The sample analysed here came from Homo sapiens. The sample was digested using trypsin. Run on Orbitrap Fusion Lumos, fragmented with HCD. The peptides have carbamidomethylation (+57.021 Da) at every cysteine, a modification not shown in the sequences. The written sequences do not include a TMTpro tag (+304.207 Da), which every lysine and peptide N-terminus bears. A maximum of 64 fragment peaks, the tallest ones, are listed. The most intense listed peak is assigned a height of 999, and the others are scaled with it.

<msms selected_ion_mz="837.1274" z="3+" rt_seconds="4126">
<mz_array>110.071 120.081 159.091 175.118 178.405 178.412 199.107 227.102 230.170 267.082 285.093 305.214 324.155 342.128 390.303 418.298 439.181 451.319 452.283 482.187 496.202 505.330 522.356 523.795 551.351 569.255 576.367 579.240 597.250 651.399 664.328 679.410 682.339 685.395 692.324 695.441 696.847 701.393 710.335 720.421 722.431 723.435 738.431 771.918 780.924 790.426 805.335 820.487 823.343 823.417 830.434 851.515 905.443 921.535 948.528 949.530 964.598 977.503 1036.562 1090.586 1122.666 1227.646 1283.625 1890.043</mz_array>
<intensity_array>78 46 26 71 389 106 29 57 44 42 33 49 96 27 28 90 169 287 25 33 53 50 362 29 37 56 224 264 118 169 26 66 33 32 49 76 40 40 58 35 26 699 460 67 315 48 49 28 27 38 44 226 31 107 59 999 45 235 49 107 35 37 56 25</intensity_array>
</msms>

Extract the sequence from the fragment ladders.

The precursor at m/z 837.1274, charge 3+, has a neutral mass of 2508.360 Da.

From the C-terminus, the y series, with water plus one proton (19.018) as its origin:
y1 451.319: +432.301 = K(+304.21)
y2 522.356: +71.037 = A
y3 651.399: +129.043 = E
y4 738.431: +87.032 = S
y5 851.515: +113.084 = L/I
y6 964.598: +113.083 = L/I
y8 1122.666: +158.068 = a mass that would fit A + S, or G + T
Final y -> MH+: 1386.70 = a stretch of undetermined residues

b ions: N-terminus first, starting mass one proton (1.007):
b1 418.298: +417.291 = L/I with the terminal +304.21
b2 505.330: +87.032 = S
b3 576.367: +71.037 = A
b4 723.435: +147.068 = F
b5 820.487: +97.052 = P
b6 949.530: +129.043 = E

The complement of y 1122.666 lies 438.18 from b 949.530: a stretch of undetermined residues

These singly charged ions give only part of the sequence: LSAFPE[438.18 Da][158.068 Da]LLSEAK. I and L are not distinguished.

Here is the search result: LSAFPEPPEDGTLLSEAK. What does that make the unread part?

Gap 438.18 -> PPED (438.175)
Gap 158.068 -> GT (158.069)
Calculated mass 2508.361 Da; observed 2508.360 Da.

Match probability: 99%
Fragment assignments: y1 at 451.319, y2 at 522.356, y3 at 651.399, y4 at 738.431, y5 at 851.515, y6 at 964.598, y8 at 1122.666, y12 2+ at 780.924, b1 at 418.298, b2 at 505.330, b3 at 576.367, b4 at 723.435, b5 at 820.487, b6 at 949.530, y4-H2O at 720.421, y12-H2O 2+ at 771.918, a1 at 390.303, a4 at 695.441, int. PE-CO at 199.107, int. PE at 227.102, int. PEP at 324.155, int. PED at 342.128, int. PPED at 439.181, int. PPEDG at 496.202, int. PPEDGT at 597.250, imm F at 120.081, intact tag at 305.214
Further peaks fit a co-eluting peptide: FVQLEDCSHIFEVQALDR (3+, m/z 837.42): y1 at 175.118, b2 at 551.351, b3 at 679.410, y6 at 701.393, y7 at 830.434, b5 at 921.535, y8 at 977.503, b6 at 1036.562, y9 at 1090.586, y10 at 1227.646, b8 at 1283.625